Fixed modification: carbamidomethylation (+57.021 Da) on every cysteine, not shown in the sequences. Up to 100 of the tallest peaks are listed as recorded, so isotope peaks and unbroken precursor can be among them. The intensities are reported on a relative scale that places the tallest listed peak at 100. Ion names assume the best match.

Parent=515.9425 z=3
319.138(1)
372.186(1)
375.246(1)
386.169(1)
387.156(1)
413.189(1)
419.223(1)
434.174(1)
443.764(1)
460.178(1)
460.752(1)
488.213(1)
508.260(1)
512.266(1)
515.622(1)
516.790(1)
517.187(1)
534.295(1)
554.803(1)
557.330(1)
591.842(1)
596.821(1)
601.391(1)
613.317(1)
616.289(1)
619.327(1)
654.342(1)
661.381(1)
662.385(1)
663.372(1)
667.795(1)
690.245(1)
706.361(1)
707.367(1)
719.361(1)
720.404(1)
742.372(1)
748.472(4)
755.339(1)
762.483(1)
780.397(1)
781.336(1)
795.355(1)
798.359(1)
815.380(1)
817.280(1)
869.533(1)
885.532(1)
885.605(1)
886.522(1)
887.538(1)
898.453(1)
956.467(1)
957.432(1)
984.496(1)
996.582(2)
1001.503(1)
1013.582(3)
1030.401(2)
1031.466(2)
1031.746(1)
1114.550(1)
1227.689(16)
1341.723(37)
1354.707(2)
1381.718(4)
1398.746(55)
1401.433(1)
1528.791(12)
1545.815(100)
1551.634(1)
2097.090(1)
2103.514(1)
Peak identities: precursor (1545.815), y11 (1398.746), y10 (1341.723), y9 (1227.689), y5 (748.472), y11-NH3 (1381.718), y7 (1013.582), y7-NH3 (996.582), y6 (885.532), b4 (434.174), y4 (601.391), b3 (319.138), b7 (798.359), b7-NH3 (781.336), int(GNDV) (386.169)
First choice: FGNDVQHFK(hib)VLR, probability 90%
PTMs: hydroxyisobutyrylation on K9
Formula: C71H108N20O19
Calculated monoisotopic mass: 1544.8100 Da
Precursor error: -2.8 ppm
Intensity explained: 79%
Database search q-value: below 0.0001
Organism: Mus musculus

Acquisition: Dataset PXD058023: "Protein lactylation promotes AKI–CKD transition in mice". Sample origin: Mus musculus. Experimental condition: material: kidney. Enzymatic digestion was performed using trypsin. The measurements were made on timsTOF Pro. Peaks come from MaxQuant's processed lists, in which most multiply charged fragments are given as 1+.